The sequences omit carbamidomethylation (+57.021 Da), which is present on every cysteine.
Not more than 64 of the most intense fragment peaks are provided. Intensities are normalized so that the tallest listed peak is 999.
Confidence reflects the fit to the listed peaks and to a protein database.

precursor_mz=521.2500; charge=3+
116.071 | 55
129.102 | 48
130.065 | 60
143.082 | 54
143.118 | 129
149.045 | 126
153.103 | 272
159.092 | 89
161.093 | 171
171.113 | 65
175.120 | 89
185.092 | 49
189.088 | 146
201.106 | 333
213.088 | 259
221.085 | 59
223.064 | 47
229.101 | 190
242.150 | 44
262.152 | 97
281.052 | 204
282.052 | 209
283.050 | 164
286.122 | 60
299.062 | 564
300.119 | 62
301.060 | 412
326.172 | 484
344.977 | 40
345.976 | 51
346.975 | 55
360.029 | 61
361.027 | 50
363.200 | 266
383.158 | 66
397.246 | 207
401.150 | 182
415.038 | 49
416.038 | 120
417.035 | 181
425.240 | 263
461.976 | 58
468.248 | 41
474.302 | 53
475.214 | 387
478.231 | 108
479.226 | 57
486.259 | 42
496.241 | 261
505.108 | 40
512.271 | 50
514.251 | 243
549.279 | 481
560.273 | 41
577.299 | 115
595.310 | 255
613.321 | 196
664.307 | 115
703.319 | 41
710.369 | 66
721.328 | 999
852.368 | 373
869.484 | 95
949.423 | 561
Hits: {"TSPDLVPMGDWTSR": "99%"}
Mods: none
Theoretical neutral mass: 1560.7242 Da
Mass error: +2.5 ppm
Backbone bonds with an ion: 10 of 13
Protein: AP-2 complex subunit alpha-2 (AP2A2, O94973)
Position in protein: 178-191
Taxon: Homo sapiens
Neutral mass: 1560.728 Da
Order not shown by the fragments: T1-S2, P3-L5
Peak identities: 175.120 -> y1, 262.152 -> y2, 363.200 -> y3, 549.279 -> y4, 664.307 -> y5, 721.328 -> y6, 852.368 -> y7, 949.423 -> y8, 475.214 -> y8++, 189.088 -> b2, 514.251 -> b5, 613.321 -> b6, 710.369 -> b7, 703.319 -> y6-H2O, 383.158 -> b4-H2O, 496.241 -> b5-H2O, 595.310 -> b6-H2O, 161.093 -> a2, 486.259 -> a5, 185.092 -> int(SP), 201.106 -> int(PM-CO), 213.088 -> int(PD), 229.101 -> int(PM), 286.122 -> int(PMG), 300.119 -> int(SPD), 326.172 -> int(PDL), 401.150 -> int(PMGD), 425.240 -> int(PDLV), 159.092 -> imm. W

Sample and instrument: The sample was sourced from Homo sapiens. The protease used was trypsin. Fragmentation method: HCD.